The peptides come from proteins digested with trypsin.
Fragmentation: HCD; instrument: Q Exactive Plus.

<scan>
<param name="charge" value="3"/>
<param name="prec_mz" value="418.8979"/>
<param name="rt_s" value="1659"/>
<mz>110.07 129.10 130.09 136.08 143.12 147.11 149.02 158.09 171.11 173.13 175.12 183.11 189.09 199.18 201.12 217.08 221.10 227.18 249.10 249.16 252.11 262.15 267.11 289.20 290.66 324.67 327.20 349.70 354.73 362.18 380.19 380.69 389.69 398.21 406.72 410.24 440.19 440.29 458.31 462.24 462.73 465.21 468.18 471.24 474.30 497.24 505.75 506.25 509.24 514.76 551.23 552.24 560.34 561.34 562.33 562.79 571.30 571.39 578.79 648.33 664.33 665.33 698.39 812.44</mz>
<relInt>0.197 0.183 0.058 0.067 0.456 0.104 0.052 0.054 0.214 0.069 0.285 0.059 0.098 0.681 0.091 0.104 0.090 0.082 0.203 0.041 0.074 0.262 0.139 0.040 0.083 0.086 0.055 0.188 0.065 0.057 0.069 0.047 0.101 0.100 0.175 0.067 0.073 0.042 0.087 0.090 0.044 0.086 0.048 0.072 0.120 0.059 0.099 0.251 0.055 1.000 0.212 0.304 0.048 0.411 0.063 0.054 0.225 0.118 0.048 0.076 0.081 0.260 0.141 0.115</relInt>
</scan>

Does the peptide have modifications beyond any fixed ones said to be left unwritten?
The answer is no.

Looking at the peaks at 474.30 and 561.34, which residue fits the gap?
Delta = 87.04; match: serine (S) (residue mass 87.03).

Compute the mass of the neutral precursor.
1253.672 Da = 3 × (m/z − 1.00728).

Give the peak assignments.
y1 +R (175.12), y4 +TVV (474.30), y5 +S (561.34), y6 +H (698.39), y6++ (349.70), y7 +N (812.44), y7++ (406.72), y8++ +E (471.24), y9++ +S (514.76), y10++ +I (571.30), b2 +LI (227.18), y1-NH3 (158.09), y7-NH3++ (398.21), y8-H2O++ (462.24), y8-NH3++ (462.73), y9-H2O++ (505.75), y9-NH3++ (506.25), y10-NH3++ (562.79), a2 (199.18), internal-IS-CO (173.13), internal-IS-H2O (183.11), internal-ST (189.09), internal-IS (201.12), internal-SE (217.08), internal-NH (252.11), internal-NHST (440.19), internal-SENH (468.18), immonium H (110.07)

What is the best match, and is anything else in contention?
LISENHSTVVR
Chance of being right: 0.99

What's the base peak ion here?
m/z 514.76 is labelled y9++, which refers to the last 9 residues (SENHSTVVR), charge 2+.

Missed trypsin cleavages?
Zero.